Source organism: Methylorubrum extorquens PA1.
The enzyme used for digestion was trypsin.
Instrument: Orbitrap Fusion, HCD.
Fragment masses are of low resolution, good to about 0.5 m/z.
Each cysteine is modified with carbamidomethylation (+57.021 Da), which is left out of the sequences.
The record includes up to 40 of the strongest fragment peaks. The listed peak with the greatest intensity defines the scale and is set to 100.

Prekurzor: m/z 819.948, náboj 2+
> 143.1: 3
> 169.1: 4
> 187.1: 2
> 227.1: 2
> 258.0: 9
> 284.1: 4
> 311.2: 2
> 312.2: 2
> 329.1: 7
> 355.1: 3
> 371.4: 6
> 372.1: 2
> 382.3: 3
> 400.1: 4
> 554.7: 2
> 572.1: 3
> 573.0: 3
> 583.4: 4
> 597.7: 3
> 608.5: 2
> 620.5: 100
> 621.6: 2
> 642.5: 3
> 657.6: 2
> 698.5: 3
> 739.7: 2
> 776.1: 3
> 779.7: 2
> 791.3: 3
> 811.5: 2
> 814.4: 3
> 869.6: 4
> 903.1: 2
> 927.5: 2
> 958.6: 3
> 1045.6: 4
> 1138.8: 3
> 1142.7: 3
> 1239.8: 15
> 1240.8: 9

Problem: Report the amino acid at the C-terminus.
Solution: Arginine, i.e. R.

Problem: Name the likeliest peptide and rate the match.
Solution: AAAGEPPSFLDIVPVR
Posterior probability: 99%

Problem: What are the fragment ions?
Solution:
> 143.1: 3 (b2)
> 169.1: 4 (unassigned)
> 187.1: 2 (unassigned)
> 227.1: 2 (unassigned)
> 258.0: 9 (unassigned)
> 284.1: 4 (unassigned)
> 311.2: 2 (unassigned)
> 312.2: 2 (unassigned)
> 329.1: 7 (unassigned)
> 355.1: 3 (unassigned)
> 371.4: 6 (y3)
> 372.1: 2 (unassigned)
> 382.3: 3 (b5-H2O)
> 400.1: 4 (b5)
> 554.7: 2 (unassigned)
> 572.1: 3 (y10^2+)
> 573.0: 3 (unassigned)
> 583.4: 4 (y5)
> 597.7: 3 (unassigned)
> 608.5: 2 (unassigned)
> 620.5: 100 (y11^2+)
> 621.6: 2 (unassigned)
> 642.5: 3 (unassigned)
> 657.6: 2 (unassigned)
> 698.5: 3 (y6)
> 739.7: 2 (unassigned)
> 776.1: 3 (unassigned)
> 779.7: 2 (unassigned)
> 791.3: 3 (unassigned)
> 811.5: 2 (y7)
> 814.4: 3 (unassigned)
> 869.6: 4 (unassigned)
> 903.1: 2 (unassigned)
> 927.5: 2 (unassigned)
> 958.6: 3 (y8)
> 1045.6: 4 (y9)
> 1138.8: 3 (unassigned)
> 1142.7: 3 (y10)
> 1239.8: 15 (y11)
> 1240.8: 9 (y11 isotope)